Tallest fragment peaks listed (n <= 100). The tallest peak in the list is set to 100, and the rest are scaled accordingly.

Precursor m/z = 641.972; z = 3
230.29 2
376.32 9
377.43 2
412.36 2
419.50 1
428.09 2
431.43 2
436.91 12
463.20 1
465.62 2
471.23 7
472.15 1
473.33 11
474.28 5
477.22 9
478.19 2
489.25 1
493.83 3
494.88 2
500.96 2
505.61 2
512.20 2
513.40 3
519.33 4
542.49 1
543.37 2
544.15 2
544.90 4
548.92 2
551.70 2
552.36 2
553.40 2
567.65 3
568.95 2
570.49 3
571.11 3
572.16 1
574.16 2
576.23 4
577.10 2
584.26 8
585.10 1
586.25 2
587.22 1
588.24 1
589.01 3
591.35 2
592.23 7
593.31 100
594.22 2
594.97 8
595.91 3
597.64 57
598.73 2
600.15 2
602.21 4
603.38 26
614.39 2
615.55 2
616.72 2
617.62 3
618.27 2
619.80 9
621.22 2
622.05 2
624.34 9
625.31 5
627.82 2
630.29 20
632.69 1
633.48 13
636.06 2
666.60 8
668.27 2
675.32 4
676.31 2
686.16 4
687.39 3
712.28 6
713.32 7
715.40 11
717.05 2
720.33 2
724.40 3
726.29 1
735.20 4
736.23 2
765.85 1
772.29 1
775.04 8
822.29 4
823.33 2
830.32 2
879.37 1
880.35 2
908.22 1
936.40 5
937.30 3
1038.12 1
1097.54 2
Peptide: [+229.1629]-EQTFSGGTS[+79.9663]QDTK[+229.1629]
Conf.: 70%
Not ruled out: [+229.1629]-EQTFSGGT[+79.9663]SQDTK[+229.1629] (confidence 20%)
Organism: Homo sapiens
Measured neutral mass: 1922.894 Da
Peak labels for the leading candidate:
* 376.32 = y1
* 377.43 = y1 M+1
* 477.22 = y2
* 478.19 = y2 M+1
* 519.33 = b8 2+
* 592.23 = y3
* 594.97 = y9 2+
* 619.80 = y10-H3PO4 2+
* 666.60 = b10 2+
* 675.32 = b11-H3PO4 2+
* 715.40 = b11-H2O 2+
* 724.40 = b11 2+
* 735.20 = b4
* 775.04 = b12 2+
* 822.29 = b5
* 823.33 = b5 M+1
* 936.40 = b7
* 937.30 = b7 M+1

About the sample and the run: Sample: Homo sapiens. Sample details: strain: HEK293T; material: cells; extract: phosphopeptide enrichment (Fe-NTA); fraction: 4. Digestion protease: trypsin. Spectra from Orbitrap Fusion Lumos, fragmentation method CID. The fragment scans are low resolution (about ±0.5 m/z).